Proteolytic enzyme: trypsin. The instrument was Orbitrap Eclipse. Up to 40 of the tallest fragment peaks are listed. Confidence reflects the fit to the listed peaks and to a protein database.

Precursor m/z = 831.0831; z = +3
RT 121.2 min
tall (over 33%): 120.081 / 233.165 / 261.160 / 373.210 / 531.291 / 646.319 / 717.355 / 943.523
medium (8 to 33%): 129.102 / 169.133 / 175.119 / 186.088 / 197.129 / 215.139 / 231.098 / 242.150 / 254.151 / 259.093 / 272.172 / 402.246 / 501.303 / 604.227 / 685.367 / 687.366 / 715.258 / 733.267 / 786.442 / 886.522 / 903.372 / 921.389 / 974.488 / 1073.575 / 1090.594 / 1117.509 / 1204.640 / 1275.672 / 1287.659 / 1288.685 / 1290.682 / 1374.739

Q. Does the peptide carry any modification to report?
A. No modifications to list.

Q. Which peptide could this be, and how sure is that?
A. EEFDTELGPVVANFLLADEINR (0.99)

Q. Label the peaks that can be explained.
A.
mz,ion
717.355,y6
120.081,immonium F
943.523,y8
531.291,y4
646.319,y5
233.165,internal FL-28
261.160,internal FL
1204.640,y10
1275.672,y11
1090.594,y9
169.133,internal PV-28
175.119,y1
259.093,b2
231.098,a2
1073.575,y9-17
254.151,internal GPV
733.267,b6-18
1117.509,b10
186.088,internal AN
604.227,b5-18
402.246,y3
921.389,b8
197.129,internal PV
1374.739,y12
903.372,b8-18